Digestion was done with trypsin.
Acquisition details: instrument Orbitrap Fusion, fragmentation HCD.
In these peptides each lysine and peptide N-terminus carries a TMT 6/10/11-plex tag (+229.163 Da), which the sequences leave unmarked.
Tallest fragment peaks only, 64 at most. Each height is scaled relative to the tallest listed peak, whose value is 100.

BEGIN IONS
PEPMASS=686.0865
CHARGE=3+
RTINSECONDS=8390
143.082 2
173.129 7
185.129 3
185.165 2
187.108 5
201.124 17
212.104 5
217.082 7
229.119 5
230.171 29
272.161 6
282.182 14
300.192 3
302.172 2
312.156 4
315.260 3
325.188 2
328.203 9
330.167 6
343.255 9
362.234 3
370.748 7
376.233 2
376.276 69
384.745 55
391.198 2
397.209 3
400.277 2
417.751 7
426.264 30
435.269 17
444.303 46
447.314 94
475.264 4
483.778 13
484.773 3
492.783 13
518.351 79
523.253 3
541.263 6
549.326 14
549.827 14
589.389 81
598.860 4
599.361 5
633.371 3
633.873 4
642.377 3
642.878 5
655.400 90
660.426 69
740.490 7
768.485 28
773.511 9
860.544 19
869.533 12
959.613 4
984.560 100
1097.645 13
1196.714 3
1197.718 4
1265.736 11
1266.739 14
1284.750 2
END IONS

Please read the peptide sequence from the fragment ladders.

The 3+ precursor ion, m/z 686.0865, has neutral mass 2055.238 Da.

y series (read from the C-terminus; start 19.018, water plus a proton):
y1 376.276: +357.258 = K(+229.16)
y2 447.314: +71.038 = A
y3 518.351: +71.037 = A
y4 589.389: +71.038 = A
y5 660.426: +71.037 = A
y6 773.511: +113.085 = L/I
y7 860.544: +87.033 = S
y8 959.613: +99.069 = V
The last y ion falls 1096.63 short of MH+, which corresponds to unidentified residues

From a start of one proton (1.007), the b ions read from the N-terminal end:
b1 343.255: +342.248 = L/I with the terminal +229.16
b2 444.303: +101.048 = T
b4 655.400: +211.097 = a gap consistent with N + P
b5 768.485: +113.085 = L/I
b6 869.533: +101.048 = T
b7 984.560: +115.027 = D
b8 1097.645: +113.085 = L/I
b9 1196.714: +99.069 = V

Putting the steps together: LT(211.097 Da)LTDLVSLAAAAK. This is not a full sequence. Any L could be I.

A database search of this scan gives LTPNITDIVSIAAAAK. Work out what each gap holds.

211.097 Da is PN, whose residues add up to 211.096.
Total: 2055.235 Da calculated, 2055.238 Da from the precursor.

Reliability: confident, 99%
Labelled peaks: {"y1 +K": 376.276, "y2 +A": 447.314, "y3 +A": 518.351, "y4 +A": 589.389, "y5 +A": 660.426, "y6 +I": 773.511, "y7 +S": 860.544, "y8 +V": 959.613, "b1 +L": 343.255, "b2 +T": 444.303, "b4 +PN": 655.400, "b5 +I": 768.485, "b6 +T": 869.533, "b7 +D": 984.560, "b8 +I": 1097.645, "b9 +V": 1196.714, "b10-18": 1265.736, "a1": 315.260, "a5": 740.490, "int(AA)": 143.082, "int(SI-28)": 173.129, "int(IA)": 185.129, "int(VS)": 187.108, "int(SI)": 201.124, "int(PN)": 212.104, "int(TD)": 217.082, "int(DI)": 229.119, "int(SIA)": 272.161, "int(IVS-18)": 282.182, "int(IVS)": 300.192, "int(ITD-18)": 312.156, "int(PNI)": 325.188, "int(ITD)": 330.167, "int(PNITD)": 541.263, "cleaved tag": 230.171, "b9+i": 1197.718, "b10-18+i": 1266.739}